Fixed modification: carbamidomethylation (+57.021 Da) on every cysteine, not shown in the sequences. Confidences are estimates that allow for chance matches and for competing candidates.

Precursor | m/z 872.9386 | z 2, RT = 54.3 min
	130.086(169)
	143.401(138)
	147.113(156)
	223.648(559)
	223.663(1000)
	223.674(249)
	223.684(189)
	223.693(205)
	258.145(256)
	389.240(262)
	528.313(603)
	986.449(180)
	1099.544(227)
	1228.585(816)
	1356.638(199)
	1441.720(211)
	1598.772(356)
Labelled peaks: 147.113 y1; 389.240 y3; 986.449 b9; 1099.544 b10; 1228.585 b11; 1356.638 b12; 1598.772 b14; 130.086 y1-NH3; 258.145 y2-H2O
Sequence: NSEELREGAIEQLEK
Confidence: strong, 90%
Could also be: none in contention
Modified residues: none
Elemental formula: C72H121N21O29
Precursor error: -0.7 ppm
Explained intensity: 45%
Neutral mass: 1743.863 Da
Order not shown by the fragments: N1-A9, L13-E14

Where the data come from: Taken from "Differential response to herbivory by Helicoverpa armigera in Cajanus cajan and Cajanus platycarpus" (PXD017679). Sample origin: Cajanus cajan. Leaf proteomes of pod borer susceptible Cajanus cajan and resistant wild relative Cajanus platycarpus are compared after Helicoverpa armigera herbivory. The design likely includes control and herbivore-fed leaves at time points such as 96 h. The sample: material: leaf. The proteins underwent trypsin digestion. These spectra were measured on Q Exactive HF.